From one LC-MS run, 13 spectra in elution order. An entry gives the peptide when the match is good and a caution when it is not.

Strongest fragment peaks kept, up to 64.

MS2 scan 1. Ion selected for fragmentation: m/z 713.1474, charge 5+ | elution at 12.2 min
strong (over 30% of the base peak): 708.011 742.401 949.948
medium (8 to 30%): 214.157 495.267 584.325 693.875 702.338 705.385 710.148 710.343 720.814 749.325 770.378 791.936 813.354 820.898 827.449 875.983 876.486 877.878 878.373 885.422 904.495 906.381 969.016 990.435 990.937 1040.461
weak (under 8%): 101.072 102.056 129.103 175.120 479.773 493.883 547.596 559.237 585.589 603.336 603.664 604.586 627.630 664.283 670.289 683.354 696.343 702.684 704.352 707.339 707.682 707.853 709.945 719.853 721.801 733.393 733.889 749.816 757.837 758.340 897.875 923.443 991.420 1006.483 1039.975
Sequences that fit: no peptide assigned

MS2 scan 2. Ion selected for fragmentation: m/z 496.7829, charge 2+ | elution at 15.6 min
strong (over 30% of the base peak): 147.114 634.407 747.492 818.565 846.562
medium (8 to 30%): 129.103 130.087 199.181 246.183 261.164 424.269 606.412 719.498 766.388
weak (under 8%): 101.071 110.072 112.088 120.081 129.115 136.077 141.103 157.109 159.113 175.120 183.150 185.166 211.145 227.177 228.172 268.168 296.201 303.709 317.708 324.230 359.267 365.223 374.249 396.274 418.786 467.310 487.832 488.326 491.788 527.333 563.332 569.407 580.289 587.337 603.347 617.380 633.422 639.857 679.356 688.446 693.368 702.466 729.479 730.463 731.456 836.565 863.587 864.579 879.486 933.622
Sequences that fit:
  LLSVYQNR [70%]
  ILSVYQNR [10%]
  something else [20%]
I/L variants: identical fragment masses.
Labelled peaks for the leading candidate:
imm(Q) 101.071
imm(R-NH3) 112.088
imm(R) 129.115
imm(Y) 136.077
y1-H2O 157.109
y1 175.120
a2 199.181
b2 227.177
b3-H2O 296.201
y4 580.289
y5 679.356
y6 766.388
Likely interfering peptide: RPAVPILVK, 2+, precursor 496.84. Ions: y1 147.114, y2 246.183, y3 359.267, b4 424.269, y5 569.407, b6 634.407, b7 747.492, y8 836.565, b8 846.562

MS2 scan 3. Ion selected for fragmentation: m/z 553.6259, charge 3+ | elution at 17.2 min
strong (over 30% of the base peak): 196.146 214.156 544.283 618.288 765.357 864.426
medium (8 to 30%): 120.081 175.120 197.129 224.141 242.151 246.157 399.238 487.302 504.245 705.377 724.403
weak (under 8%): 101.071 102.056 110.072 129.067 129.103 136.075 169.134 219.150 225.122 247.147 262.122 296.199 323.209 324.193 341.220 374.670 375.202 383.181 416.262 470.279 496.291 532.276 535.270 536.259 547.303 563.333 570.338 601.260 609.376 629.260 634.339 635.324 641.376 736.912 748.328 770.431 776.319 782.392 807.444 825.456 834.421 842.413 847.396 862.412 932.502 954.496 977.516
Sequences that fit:
  RIEPLDTEAM[+15.9949]AQIR [90%]
Labelled peaks:
imm(Q) 101.071
imm(E) 102.056
y1 175.120
b3 399.238
y3 416.262
y4-NH3 470.279
y4 487.302
b4 496.291
y5-CH4SO 570.338
b5 609.376
y5 634.339
y6-CH4SO 641.376
y6 705.377
b6 724.403
b7-H2O 807.444
b7 825.456
y7 834.421
b8 954.496
Likely interfering peptide: QIVFNEEAR, 2+, precursor 553.29. Ions: b2 242.151, y2 246.157, b3 341.220, y3 375.202, y4 504.245, y5 618.288, y6 765.357, y7 864.426, y8 977.516

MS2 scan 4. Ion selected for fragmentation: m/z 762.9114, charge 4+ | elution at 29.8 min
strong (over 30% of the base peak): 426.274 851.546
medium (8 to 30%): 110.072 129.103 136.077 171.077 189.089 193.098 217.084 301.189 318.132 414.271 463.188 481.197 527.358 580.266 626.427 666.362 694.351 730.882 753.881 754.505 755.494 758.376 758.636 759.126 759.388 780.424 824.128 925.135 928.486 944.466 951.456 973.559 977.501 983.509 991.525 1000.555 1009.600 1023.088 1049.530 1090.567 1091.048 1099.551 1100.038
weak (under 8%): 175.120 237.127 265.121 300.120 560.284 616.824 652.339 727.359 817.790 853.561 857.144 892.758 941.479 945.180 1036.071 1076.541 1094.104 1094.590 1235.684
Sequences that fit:
  TDTYVLGIDAPLRHSGDVEGTPGAVLIGPK [90%]
Labelled peaks:
imm(H) 110.072
y1-H2O 129.103
imm(Y) 136.077
a2 189.089
b2 217.084
internal TY 265.121
b3-H2O 300.120
y3 301.189
b3 318.132
y4 414.271
y9++ 426.274
b4-H2O 463.188
b4 481.197
y5 527.358
b5 580.266
y6 626.427
y9 851.546
y20++ 1000.555
y11 1009.600
y21++ 1036.071
b10 1049.530
b21++ 1099.551

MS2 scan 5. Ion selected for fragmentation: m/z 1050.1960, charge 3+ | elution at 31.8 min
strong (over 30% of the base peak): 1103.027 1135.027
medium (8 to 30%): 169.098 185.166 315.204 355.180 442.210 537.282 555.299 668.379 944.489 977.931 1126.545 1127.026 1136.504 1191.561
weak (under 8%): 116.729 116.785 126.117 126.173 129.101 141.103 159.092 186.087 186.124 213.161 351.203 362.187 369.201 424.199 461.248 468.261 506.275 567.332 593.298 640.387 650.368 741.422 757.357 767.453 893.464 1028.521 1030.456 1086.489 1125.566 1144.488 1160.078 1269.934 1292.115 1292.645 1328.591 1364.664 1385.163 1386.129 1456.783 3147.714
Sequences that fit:
  IVPAWSILPPNM[+15.9949]PGYQENPSGYKYDPAK [90%]
Labelled peaks:
y1-H2O 129.101
imm(W) 159.092
a2 185.166
b2 213.161
y3 315.204
internal PAW 355.180
internal PAWS 442.210
internal PAWSI 555.299
b5 567.332
y5 593.298
internal PAWSIL 668.379
b7 767.453
y9 1028.521
y19++ 1086.489
y20-CH4SO++ 1103.027
y10 1125.566
y20++ 1135.027
y21++ 1191.561

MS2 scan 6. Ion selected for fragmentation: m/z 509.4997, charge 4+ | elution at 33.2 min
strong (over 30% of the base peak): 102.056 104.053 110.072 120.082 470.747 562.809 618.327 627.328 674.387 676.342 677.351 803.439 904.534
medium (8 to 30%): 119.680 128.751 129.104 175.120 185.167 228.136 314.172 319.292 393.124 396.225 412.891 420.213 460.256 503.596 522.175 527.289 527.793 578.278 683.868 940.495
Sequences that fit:
  M[+15.9949]NMEFIEAIHELEKER [70%]
  MNM[+15.9949]EFIEAIHELEKER [30%]
These differ only in where the modification sits.
Labelled peaks for the leading candidate:
imm(E) 102.056
imm(M) 104.053
imm(H) 110.072
imm(F) 120.082
y1 175.120
y7+++ 314.172
b3 393.124
y7++ 470.747
b4 522.175
y8++ 527.289
y8++ isotope 527.793
y9++ 562.809
y10-H2O++ 618.327
y10++ 627.328
y5 674.387
y11++ 683.868
y6 803.439
y7 940.495

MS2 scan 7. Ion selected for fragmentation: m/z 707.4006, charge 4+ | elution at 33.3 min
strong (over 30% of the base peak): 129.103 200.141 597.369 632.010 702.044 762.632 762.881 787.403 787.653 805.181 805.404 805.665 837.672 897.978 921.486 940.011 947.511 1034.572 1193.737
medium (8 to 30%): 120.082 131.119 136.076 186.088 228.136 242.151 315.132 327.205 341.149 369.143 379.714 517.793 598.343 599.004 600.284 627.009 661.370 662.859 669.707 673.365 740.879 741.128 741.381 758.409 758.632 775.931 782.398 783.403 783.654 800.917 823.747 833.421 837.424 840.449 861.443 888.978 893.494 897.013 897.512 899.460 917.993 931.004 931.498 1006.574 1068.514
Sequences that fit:
  YVRLEPYIPTMNGVPPLKAQEIGLK [60%]
  something else [40%]
Labelled peaks:
y1-H2O 129.103
imm(Y) 136.076
b6++ 379.714
b8++ 517.793
y11++ 597.369
y17+++ 598.343
internal PTMNGV 600.284
b5 661.370
b11-H2O++ 673.365
b6-NH3 741.381
b6 758.409
a7 893.494
y17++ 897.013
y17++ isotope 897.512
b7 921.486
a8 1006.574
b8 1034.572
y11 1193.737

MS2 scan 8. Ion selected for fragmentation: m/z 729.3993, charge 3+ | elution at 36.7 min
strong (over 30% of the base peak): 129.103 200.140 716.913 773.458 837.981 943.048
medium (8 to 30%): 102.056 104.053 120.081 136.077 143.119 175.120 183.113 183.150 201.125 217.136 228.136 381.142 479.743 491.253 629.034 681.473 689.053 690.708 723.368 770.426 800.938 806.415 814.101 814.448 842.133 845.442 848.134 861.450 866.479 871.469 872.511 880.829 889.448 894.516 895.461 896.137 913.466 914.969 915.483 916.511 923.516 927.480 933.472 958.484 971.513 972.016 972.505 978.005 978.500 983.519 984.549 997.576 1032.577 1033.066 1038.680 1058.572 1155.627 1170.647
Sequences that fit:
  EGDPLEIFVDREGEVILKK [90%]
Labelled peaks:
a1 102.056
imm(F) 120.081
y1-H2O 129.103
b4-H2O 381.142
y16+++ 629.034
y12++ 716.913
y13++ 773.458
y14++ 837.981
y15++ 894.516
y16++ 943.048

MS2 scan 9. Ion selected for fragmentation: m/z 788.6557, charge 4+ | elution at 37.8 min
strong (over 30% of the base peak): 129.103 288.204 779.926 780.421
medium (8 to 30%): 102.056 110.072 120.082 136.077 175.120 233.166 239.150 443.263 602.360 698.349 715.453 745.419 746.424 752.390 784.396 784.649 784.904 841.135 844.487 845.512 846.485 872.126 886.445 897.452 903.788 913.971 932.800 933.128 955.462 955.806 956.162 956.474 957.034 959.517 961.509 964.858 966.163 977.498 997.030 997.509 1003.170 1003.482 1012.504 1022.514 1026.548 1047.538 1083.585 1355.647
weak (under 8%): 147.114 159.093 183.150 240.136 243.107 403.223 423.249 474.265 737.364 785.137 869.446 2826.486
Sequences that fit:
  KQVSPLDDEFAKDVSEFGSLDELKADIR [99%]
Labelled peaks:
imm(E) 102.056
imm(F) 120.082
y1 175.120
y6+++ 239.150
b2-NH3 240.136
y2 288.204
y3 403.223
b4 443.263
y4 474.265
y5 602.360
y6 715.453
b13++ 737.364
precursor-NH3++++ 784.396
precursor-NH3++++ isotope 784.649
precursor-NH3++++ 2nd isotope 784.904
y7 844.487
y16++ 897.452
y24+++ 903.788
y25+++ 932.800
y25+++ isotope 933.128
b26+++ 955.462
y8 959.517
y17++ 961.509
y18++ 997.030
b9 1012.504

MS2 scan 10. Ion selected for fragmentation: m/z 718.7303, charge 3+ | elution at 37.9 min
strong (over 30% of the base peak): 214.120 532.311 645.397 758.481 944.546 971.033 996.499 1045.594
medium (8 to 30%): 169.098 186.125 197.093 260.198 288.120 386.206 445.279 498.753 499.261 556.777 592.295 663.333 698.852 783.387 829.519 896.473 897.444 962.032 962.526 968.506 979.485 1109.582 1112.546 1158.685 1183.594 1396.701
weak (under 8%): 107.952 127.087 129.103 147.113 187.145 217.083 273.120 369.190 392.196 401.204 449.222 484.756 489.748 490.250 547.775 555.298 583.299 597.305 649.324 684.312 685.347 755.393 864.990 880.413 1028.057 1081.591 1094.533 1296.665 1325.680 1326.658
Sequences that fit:
  VNPDRPMSVLTDAILSGQLK [99%]
Labelled peaks:
y1-H2O 129.103
y1 147.113
a2 186.125
b2-NH3 197.093
b2 214.120
internal TD 217.083
y2 260.198
internal SGQ 273.120
internal TDA 288.120
internal PDR 369.190
internal LSGQ 386.206
internal LTDA 401.204
y4 445.279
b8++ 449.222
b9-H2O++ 489.748
b9++ 498.753
y5 532.311
b10++ 555.298
b11-NH3++ 597.305
y6 645.397
b12++ 663.333
b13++ 698.852
b14++ 755.393
y7 758.481
y8 829.519
y16++ 864.990
y9 944.546
y18-H2O++ 962.032
y18-NH3++ 962.526
a9 968.506
y18++ 971.033
b9 996.499
y19++ 1028.057
y10 1045.594
a10 1081.591
b10 1109.582
y11 1158.685
b13 1396.701

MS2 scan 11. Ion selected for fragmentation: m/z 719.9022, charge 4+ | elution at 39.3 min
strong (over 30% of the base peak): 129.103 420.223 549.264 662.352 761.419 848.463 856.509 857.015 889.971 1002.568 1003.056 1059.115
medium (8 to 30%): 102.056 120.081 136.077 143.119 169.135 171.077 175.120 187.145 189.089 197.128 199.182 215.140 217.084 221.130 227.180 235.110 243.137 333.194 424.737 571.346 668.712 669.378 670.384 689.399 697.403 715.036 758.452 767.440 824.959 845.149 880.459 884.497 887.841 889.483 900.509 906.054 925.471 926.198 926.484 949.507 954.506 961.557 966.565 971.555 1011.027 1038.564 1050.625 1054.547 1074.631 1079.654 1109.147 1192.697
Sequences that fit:
  TDGAM[+15.9949]AEFVKVPVTNLLLLPDKVSFR [90%]
Labelled peaks:
imm(E) 102.056
imm(F) 120.081
y1 175.120
a2 189.089
b2 217.084
y7++ 424.737
y15+++ 571.346
y13++ 758.452
y7 848.463
y15++ 856.509
y15++ isotope 857.015
y16++ 906.054
b18-H2O++ 949.507
y8 961.557
y9 1074.631
Likely interfering peptide: ILAEKDPAKLPWKELGVDIVIESTGR, 4+, precursor 720.16. Ions: y4 420.223, y5 549.264, y6 662.352, b6 670.384, y7 761.419, b7 767.440, b9 966.565, b10 1079.654

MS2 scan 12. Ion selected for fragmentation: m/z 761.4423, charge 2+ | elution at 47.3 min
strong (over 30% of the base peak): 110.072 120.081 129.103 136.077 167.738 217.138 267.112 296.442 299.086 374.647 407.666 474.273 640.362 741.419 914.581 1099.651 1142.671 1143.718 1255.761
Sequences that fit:
  EHLDILTLLGIER [90%]
Labelled peaks:
imm(H) 110.072
b2 267.112
y4 474.273
y8 914.581
y10 1142.671
y11 1255.761

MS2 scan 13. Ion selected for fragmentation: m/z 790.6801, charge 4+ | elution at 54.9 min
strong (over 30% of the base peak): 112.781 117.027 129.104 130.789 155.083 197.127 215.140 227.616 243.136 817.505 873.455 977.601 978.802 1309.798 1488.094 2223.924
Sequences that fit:
  ELTGGSGYDDVLAFTPVKPVVELADKILGR [60%]
  something else [40%]
Labelled peaks:
a2 215.140
b2 243.136
y15++ 817.505
y12 1309.798

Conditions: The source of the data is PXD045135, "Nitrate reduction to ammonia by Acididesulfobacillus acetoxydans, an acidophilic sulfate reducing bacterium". Sample species: Acididesulfobacillus acetoxydans. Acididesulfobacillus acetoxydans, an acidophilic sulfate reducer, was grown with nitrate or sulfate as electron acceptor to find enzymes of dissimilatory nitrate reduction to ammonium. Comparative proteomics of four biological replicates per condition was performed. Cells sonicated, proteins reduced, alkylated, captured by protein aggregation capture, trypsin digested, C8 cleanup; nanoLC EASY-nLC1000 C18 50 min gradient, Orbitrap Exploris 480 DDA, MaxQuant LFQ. Experimental condition: strain: DSM 29876; material: cells; medium: anoxic basal medium with glycerol and yeast extract; time: mid-exponential phase; treatment: nitrate as electron acceptor (20 mM nitrate). The digesting enzyme was trypsin. Acquisition details: instrument Orbitrap Exploris 480, fragmentation HCD.